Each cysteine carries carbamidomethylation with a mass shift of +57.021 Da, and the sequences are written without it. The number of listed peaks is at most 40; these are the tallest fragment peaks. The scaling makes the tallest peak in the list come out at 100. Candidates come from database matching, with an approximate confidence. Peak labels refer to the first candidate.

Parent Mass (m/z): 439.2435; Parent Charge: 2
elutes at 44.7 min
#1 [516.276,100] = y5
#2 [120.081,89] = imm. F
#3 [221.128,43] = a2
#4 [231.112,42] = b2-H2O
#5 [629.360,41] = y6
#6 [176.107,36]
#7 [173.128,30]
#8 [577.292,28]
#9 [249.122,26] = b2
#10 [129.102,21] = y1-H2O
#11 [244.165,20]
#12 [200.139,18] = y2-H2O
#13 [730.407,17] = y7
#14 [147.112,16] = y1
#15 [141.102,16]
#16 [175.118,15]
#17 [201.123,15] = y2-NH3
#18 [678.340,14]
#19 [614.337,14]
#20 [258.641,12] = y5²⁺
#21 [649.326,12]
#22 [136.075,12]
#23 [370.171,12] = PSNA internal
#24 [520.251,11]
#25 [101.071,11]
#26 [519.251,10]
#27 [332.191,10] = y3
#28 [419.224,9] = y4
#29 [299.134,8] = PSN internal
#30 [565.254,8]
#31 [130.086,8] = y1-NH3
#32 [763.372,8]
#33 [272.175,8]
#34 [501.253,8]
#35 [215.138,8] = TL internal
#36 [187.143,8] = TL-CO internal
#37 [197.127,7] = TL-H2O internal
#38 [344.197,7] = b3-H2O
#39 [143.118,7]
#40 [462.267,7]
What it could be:
  FTLPSNAK [0.99]
Chemical formula: C40H64N10O12; Bonds covered: 6 of 7; Observed mass: 876.472 Da

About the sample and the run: The sample originates from Marchantia polymorpha. Thalli with rhizoids ground, urea/DTT extraction, chloroform-methanol precipitation, trypsin digest; pooled library SCX StageTip fractionation; EASY-nLC 1200 C18 nanoLC, Q Exactive Plus, data-dependent Top15 HCD. Conditions of this sample: run type: fraction series; material: thallus with rhizoids; pooled conditions: Tak-1, Tak-2, Mpfer-1, Mpmri-1; extract: strong cation exchange fractionation; fraction: SCX fraction 7. Protease for the digest: trypsin. The instrument in this experiment was Q Exactive Plus; ions were fragmented by HCD.